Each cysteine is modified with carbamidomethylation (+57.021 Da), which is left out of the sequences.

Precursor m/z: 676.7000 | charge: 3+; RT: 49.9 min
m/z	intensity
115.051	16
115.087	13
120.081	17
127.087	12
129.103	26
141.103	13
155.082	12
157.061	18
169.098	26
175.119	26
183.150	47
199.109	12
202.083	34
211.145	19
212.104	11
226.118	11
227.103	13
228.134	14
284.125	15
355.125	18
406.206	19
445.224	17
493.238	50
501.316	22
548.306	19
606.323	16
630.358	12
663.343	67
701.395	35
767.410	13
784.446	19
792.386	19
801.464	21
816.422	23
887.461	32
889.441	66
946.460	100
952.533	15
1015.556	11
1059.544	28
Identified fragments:
imm. F	120.081
internal GP-CO	127.087
internal PA-CO	141.103
internal GP	155.082
internal PA	169.098
y1	175.119
internal PE-CO	199.109
internal NP	212.104
internal PE	227.103
internal LN	228.134
internal GPE	284.125
y4	406.206
y9 2+	445.224
y5	493.238
y6	606.323
y7	663.343
y8	792.386
b7	801.464
y9	889.441
y10	946.460
b9-NH3	952.533
y11	1059.544
Best hit: QKAFVLNPAIGPEGLSGSSR
Certainty: 99%
Error: -0.9 ppm
Intensity explained: 60%
Backbone bonds with an ion: 10 of 19
Neutral mass: 2027.078 Da
Stretches of unproven order: Q1-N7, P8-A9, G17-S19

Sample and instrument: Taxonomy: Homo sapiens. Enzyme used for proteolysis: trypsin. Acquired with HCD fragmentation.